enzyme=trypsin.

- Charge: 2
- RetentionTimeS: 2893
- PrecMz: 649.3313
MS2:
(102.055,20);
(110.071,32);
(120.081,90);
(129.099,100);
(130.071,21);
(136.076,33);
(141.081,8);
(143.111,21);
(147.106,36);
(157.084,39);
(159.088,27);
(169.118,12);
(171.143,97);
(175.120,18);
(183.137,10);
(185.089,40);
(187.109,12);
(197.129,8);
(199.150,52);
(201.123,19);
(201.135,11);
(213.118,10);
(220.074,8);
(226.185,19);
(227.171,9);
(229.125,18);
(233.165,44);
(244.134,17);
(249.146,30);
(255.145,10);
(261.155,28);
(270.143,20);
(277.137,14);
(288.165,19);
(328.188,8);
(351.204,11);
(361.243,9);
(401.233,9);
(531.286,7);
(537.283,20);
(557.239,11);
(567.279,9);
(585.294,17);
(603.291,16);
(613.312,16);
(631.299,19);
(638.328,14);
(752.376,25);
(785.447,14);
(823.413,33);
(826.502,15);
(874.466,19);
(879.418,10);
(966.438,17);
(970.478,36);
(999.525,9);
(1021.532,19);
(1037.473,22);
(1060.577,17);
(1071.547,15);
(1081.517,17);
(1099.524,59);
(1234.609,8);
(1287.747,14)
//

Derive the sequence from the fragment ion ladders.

Since the precursor at m/z 649.3313 has charge 2+, its neutral mass is 1296.648 Da.

The y-ion series, read from the C-terminus, with a start of 19.018 (water plus a proton):
y 351.204: +332.186 = a gap that this step does not resolve
y 537.283: +186.079 = W
y 638.328: +101.045 = T
y 752.376: +114.048 = N
y 823.413: +71.037 = A
y 970.478: +147.065 = F
y 1099.524: +129.046 = E
Remainder from the last y ion to MH+: 198.13 = a mass that would fit V + V

Combined: [198.13 Da]EFANTW[332.186 Da]. These steps give only the mass of each gap.

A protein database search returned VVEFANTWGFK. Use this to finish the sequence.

The gap of 198.13 is VV, calculated 198.137.
The gap of 332.186 is GFK, calculated 332.185.
Total: 1296.650 Da calculated, 1296.648 Da from the precursor.

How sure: 99%
Identified fragments:
102.06 → immonium E
120.08 → immonium F
328.19 → b3
351.20 → y3
537.28 → y4
638.33 → y5
752.38 → y6
823.41 → y7
970.48 → y8
1081.52 → y9-H2O
1099.52 → y9